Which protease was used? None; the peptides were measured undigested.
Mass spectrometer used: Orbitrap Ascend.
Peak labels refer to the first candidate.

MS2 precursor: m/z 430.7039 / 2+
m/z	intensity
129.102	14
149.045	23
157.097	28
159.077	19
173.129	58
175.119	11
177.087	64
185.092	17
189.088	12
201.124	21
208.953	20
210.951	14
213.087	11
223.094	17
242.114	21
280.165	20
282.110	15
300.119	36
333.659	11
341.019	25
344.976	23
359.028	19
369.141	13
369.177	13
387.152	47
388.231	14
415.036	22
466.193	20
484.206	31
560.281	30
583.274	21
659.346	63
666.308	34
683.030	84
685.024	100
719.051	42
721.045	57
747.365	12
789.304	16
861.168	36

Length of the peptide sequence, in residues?
Residues: 9.

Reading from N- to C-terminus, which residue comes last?
That is alanine (A).

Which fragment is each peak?
177.087 (y2 +SA); 185.092 (b2 +SP); 300.119 (b3 +D); 387.152 (b4 +S); 484.206 (b5 +P); 583.274 (b6 +V); 159.077 (y2-H2O); 282.110 (b3-H2O); 369.141 (b4-H2O); 466.193 (b5-H2O); 666.308 (b7-H2O); 157.097 (a2)

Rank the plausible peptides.
SPDSPVTSA (confident)

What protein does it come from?
ATP-dependent RNA helicase DDX42 (DDX42, Q86XP3), residues 751 to 759.